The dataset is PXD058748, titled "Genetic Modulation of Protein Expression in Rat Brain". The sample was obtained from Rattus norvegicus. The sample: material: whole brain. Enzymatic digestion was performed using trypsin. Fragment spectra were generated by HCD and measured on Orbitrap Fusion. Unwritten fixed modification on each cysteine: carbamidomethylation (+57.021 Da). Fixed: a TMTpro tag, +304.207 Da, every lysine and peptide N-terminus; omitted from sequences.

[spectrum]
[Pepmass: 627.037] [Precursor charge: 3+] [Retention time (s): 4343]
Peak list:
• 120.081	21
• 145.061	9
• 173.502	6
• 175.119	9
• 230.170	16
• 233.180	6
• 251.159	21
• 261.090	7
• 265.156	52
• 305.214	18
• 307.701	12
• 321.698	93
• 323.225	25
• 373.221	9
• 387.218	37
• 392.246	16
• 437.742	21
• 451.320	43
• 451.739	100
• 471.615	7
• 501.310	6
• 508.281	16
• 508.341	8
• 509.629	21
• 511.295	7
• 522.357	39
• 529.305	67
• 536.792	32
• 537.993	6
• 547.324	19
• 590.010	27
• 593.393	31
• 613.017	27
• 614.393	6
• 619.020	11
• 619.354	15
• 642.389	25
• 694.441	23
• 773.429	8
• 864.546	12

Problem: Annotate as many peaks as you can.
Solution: ME internal 261.090; b2++ 265.156; intact tag 305.214; b3++ 321.698; b4++ 387.218; b1 392.246; y1 451.320; b5++ 451.739; a2 501.310; b6++ 508.281; b2-H2O 511.295; y2 522.357; b2 529.305; b7++ 536.792; y3 593.393; a3 614.393; y9++ 619.354; b3 642.389; y4 694.441; b4 773.429; y6 864.546

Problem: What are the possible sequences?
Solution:
* SHLMELGLTAAK 99%

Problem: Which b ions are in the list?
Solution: b1, b2, b3, b4, b5, b6 and b7.

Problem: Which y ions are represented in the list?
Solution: y1, y2, y3, y4, y6 and y9.

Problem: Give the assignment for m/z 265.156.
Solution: m/z 265.156 is assigned as b2++, that is, the first 2 residues (SH), charge 2+.

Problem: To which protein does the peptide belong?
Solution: Serine/threonine-protein kinase SMG1 (Smg1, A0A8I6GK52), residues 1417 to 1428; the same sequence is also encoded elsewhere (other genes: 1).